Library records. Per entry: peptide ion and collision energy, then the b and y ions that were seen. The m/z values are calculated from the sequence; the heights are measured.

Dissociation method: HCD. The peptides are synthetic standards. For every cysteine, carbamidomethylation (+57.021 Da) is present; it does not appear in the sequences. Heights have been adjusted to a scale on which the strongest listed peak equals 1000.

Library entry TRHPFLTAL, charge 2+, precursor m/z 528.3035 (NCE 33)
(132.10, 391) (y1);
(203.14, 452) (y2);
(246.64, 46) (b4++);
(258.16, 277) (b2);
(304.19, 120) (y3);
(320.17, 1000) (b5++);
(376.71, 658) (b6++);
(395.21, 792) (b3);
(427.24, 616) (b7++);
(462.76, 250) (b8++);
(492.27, 59) (b4);
(639.34, 905) (b5);
(661.39, 29) (y6);
(752.42, 715) (b6);
(853.47, 258) (b7);
(924.51, 252) (b8)

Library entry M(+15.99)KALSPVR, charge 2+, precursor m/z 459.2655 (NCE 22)
(175.12, 68) (y1);
(276.14, 492) (b2);
(347.17, 351) (b3);
(371.24, 125) (y3);
(385.75, 30) (y7++);
(458.27, 361) (y4);
(460.26, 177) (b4);
(547.29, 55) (b5);
(571.36, 575) (y5);
(642.39, 1000) (y6);
(743.41, 45) (b7);
(770.49, 56) (y7)

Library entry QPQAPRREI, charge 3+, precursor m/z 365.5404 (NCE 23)
(132.10, 8) (y1);
(226.12, 11) (b2);
(335.70, 342) (y5++);
(371.22, 1000) (y6++);
(435.25, 308) (y7++);
(482.26, 40) (b8++);
(483.78, 152) (y8++)

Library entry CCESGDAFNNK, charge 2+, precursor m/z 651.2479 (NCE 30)
(147.11, 83) (y1);
(261.16, 251) (y2);
(321.07, 729) (b2);
(375.20, 399) (y3);
(450.11, 405) (b3);
(522.27, 278) (y4);
(537.14, 103) (b4);
(571.23, 90) (y10++);
(593.30, 426) (y5);
(594.16, 15) (b5);
(708.33, 155) (y6);
(709.19, 100) (b6);
(765.35, 527) (y7);
(780.23, 86) (b7);
(852.38, 1000) (y8);
(927.30, 42) (b8);
(981.43, 884) (y9);
(1041.34, 18) (b9);
(1141.46, 150) (y10);
(1155.38, 5) (b10)

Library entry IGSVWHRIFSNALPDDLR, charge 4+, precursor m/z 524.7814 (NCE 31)
(171.11, 9) (b2);
(175.12, 48) (y1);
(258.14, 48) (b3);
(288.20, 385) (y2);
(308.16, 237) (y5++);
(357.21, 10) (b4);
(403.23, 114) (y3);
(418.73, 11) (b7++);
(433.23, 10) (b11+++);
(475.27, 17) (b8++);
(518.26, 87) (y4);
(548.81, 47) (b9++);
(592.32, 47) (b10++);
(615.31, 1000) (y5);
(641.34, 61) (b17+++);
(649.34, 563) (b11++);
(680.35, 20) (b6);
(684.86, 540) (b12++);
(728.39, 9) (y6);
(836.45, 11) (b7);
(949.54, 17) (b8)

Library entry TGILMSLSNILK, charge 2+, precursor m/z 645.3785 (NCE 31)
(147.11, 177) (y1);
(159.08, 93) (b2);
(260.20, 84) (y2);
(272.16, 732) (b3);
(385.24, 183) (b4);
(487.32, 59) (y4);
(516.29, 74) (b5);
(574.36, 184) (y5);
(687.44, 161) (y6);
(774.47, 840) (y7);
(905.51, 1000) (y8);
(1018.60, 782) (y9)

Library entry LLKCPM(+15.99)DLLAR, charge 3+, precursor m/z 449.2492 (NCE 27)
(175.12, 46) (y1);
(227.18, 105) (b2);
(246.16, 60) (y2);
(306.68, 15) (b5++);
(359.24, 152) (y3);
(380.20, 12) (b6++);
(416.22, 97) (y7++);
(437.71, 16) (b7++);
(472.32, 91) (y4);
(496.24, 199) (y8++);
(515.30, 38) (b4);
(560.29, 1000) (y9++);
(587.35, 152) (y5);
(616.83, 506) (y10++);
(734.39, 26) (y6);
(831.44, 384) (y7);
(874.42, 17) (b7);
(987.50, 8) (b8);
(991.47, 177) (y8)